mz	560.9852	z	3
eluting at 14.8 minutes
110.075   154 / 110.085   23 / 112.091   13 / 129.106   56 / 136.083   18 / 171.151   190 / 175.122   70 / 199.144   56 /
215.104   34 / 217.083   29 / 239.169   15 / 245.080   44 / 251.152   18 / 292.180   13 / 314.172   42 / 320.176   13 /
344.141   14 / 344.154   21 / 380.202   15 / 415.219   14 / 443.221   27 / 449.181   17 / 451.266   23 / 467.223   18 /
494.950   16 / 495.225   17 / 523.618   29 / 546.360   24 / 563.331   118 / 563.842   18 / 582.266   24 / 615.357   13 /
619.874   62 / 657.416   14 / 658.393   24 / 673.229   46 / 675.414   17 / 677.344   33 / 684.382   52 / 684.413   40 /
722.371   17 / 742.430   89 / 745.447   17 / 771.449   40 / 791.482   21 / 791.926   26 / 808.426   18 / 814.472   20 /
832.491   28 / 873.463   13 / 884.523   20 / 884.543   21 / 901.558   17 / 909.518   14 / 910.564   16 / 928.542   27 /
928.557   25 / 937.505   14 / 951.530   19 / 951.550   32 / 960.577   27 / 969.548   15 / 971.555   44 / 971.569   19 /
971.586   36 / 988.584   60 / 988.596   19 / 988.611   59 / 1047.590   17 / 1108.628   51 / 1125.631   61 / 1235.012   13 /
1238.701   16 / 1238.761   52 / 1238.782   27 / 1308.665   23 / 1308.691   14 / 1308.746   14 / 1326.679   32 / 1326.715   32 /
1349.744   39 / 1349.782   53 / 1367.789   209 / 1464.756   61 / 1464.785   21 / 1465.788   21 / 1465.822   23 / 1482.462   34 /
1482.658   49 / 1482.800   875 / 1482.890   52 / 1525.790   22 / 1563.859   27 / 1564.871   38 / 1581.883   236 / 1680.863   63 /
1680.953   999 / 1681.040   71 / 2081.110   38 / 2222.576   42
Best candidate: VVDEIHSLIEKSRR
Estimated confidence: 99%
Calculated monoisotopic mass: 1679.9319 Da; Bond coverage: 10 of 13; Order taken from the database: K11-R13
Interpreted peaks:
  1680.953 parent
  1482.800 y12
  1581.883 y13
  1367.789 y11
  171.151 a2
  563.331 y9(2+)
  175.122 y1
  619.874 y10(2+)
  1125.631 y9
  988.584 y8
  199.144 b2
  1349.782 y11-H2O
  1238.761 y10
  684.382 y11(2+)
  1108.628 y9-NH3
  245.080 int DE
  314.172 b3
  771.449 y6-NH3
  1564.871 y13-NH3
  215.104 int VD
  217.083 int DE-CO
  443.221 b4
  1563.859 y13-H2O
  546.360 y4
  451.266 y7(2+)
  1465.788 y12-NH3
  1464.785 y12-H2O
  884.523 y7-NH3
  971.569 y8-NH3
  467.223 int EIHS
  251.152 int IH
  563.842 y9(2+) iso1
  675.414 y5
  901.558 y7
  495.225 int DEIH
  344.141 int VDE
  415.219 a4

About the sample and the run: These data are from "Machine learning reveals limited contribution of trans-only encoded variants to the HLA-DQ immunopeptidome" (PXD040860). The sample is from Homo sapiens. A protease was not used on the sample before the peptides were measured. Mass spectrometer used: TripleTOF 5600.